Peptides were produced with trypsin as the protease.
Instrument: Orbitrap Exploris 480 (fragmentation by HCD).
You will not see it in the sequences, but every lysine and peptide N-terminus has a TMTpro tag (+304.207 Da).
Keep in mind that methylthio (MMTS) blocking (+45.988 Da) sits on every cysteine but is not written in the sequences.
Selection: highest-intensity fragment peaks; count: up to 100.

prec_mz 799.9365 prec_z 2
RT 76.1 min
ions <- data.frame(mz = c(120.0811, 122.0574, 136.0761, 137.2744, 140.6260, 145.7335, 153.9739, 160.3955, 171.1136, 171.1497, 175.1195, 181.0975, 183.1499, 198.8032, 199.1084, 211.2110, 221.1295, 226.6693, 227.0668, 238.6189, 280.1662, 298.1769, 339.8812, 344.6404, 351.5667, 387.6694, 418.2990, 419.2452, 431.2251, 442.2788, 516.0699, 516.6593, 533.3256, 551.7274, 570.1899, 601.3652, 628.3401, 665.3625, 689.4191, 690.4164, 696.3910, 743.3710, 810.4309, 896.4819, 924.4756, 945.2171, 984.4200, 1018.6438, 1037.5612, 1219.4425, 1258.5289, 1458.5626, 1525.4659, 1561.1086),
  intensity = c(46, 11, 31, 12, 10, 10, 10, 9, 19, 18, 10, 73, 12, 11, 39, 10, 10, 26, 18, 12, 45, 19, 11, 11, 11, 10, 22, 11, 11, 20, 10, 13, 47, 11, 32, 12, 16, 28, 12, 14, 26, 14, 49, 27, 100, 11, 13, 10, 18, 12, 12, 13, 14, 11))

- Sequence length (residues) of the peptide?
  The peptide is 11 residues long.

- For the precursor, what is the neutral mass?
  1597.858 Da, which is the difference m/z − 1.00728 multiplied by 2.

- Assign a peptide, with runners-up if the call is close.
  LDYNNIPTVVF [98%]

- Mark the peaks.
  924.4756	b5
810.4309	b4
533.3256	b2
120.0811	imm. F
280.1662	internal-PTV-H2O
136.0761	imm. Y
896.4819	a5
696.3910	b3
418.2990	b1
298.1769	internal-PTV
1037.5612	b6

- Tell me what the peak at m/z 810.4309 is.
  The peak at m/z 810.4309 is the ion b4, which here means the first 4 residues (LDYN), charge 1+.

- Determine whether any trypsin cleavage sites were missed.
  Zero.

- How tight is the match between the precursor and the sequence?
  Calculation gives m/z 799.9411, hence an error of -5.8 ppm.